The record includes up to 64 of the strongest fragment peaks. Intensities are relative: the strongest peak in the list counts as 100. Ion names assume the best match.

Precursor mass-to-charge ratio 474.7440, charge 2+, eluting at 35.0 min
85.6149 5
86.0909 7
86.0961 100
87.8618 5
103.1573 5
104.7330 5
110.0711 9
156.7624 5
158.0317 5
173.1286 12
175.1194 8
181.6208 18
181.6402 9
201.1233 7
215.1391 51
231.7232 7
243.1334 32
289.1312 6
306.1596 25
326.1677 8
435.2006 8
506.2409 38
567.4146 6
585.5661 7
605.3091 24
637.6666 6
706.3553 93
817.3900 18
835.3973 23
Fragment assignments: 86.0961 -> immonium L/I; 173.1286 -> internal TV-CO; 175.1194 -> y1; 201.1233 -> internal TV; 215.1391 -> a2; 243.1334 -> b2; 289.1312 -> y2-NH3; 306.1596 -> y2; 326.1677 -> b3-H2O; 435.2006 -> y3; 506.2409 -> y4; 605.3091 -> y5; 706.3553 -> y6; 817.3900 -> y7-H2O; 835.3973 -> y7
Candidates:
1. IETVAEMR (prob. 0.99)
Modifications: none | Molecular formula: C39H69N11O14S | Precursor error: -1.2 ppm | Share of listed intensity explained: 82% | Bonds covered: 7 of 7 | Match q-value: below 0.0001 | Stretches of unproven order: none

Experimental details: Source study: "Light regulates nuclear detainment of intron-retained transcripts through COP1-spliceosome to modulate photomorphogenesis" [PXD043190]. Sample species: Arabidopsis thaliana. Conditions of this sample: genotype: DCS1 overexpression (YFP tag); treatment: immunoprecipitation bait DCS1 (YFP tag). Enzymatic digestion was performed using trypsin. Measured on Orbitrap Fusion (HCD).